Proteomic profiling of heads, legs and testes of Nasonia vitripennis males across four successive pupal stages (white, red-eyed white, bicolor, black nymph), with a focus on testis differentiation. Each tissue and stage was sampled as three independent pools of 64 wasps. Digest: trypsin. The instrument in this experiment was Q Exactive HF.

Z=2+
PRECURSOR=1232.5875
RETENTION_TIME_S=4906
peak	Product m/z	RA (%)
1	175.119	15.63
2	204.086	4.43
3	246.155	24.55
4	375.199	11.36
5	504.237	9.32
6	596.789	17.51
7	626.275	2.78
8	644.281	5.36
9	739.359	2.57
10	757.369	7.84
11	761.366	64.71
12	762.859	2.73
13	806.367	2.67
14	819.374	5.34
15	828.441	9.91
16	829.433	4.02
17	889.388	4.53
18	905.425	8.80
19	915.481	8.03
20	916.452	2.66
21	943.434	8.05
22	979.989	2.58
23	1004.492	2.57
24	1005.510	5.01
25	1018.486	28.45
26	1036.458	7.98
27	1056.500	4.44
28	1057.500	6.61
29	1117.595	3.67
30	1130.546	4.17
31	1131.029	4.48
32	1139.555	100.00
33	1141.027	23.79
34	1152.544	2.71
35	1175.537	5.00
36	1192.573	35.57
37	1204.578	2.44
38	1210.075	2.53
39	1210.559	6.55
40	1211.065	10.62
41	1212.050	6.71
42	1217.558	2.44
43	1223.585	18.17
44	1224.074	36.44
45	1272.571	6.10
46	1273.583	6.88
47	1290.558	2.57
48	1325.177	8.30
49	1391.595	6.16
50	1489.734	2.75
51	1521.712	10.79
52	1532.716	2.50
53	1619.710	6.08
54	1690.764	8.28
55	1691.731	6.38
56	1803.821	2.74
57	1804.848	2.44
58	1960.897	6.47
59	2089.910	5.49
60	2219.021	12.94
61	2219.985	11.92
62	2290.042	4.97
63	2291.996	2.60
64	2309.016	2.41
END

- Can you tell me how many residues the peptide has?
  A total of 21 residues.

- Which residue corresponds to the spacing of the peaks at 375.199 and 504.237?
  The residue matching the gap of 129.038 is glutamate (E), residue mass 129.043.

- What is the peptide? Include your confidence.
  ADLESQLADITDRFQQEEEAR (very high)

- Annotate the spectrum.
  175.119: y1, 246.155: y2, 375.199: y3, 504.237: y4, 626.275: b6-18, 644.281: b6, 739.359: b7-18, 757.369: b7, 761.366: y12^2, 889.388: y7, 916.452: b16^2, 943.434: b9, 1018.486: y17^2, 1036.458: y8, 1056.500: b10, 1130.546: y19-18^2, 1131.029: y19-17^2, 1139.555: y19^2, 1175.537: y9-17, 1192.573: y9, 1223.585: prec-18^2, 1224.074: prec-17^2, 1272.571: b12, 1273.583: b12 13C, 1290.558: y10-17, 1391.595: y11-17, 1521.712: y12, 1619.710: y13-17, 1690.764: y14-17, 1803.821: y15-17, 1960.897: b17, 2219.021: b19, 2290.042: b20

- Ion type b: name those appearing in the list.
  b6, b7, b9, b10, b12, b16, b17, b19 and b20.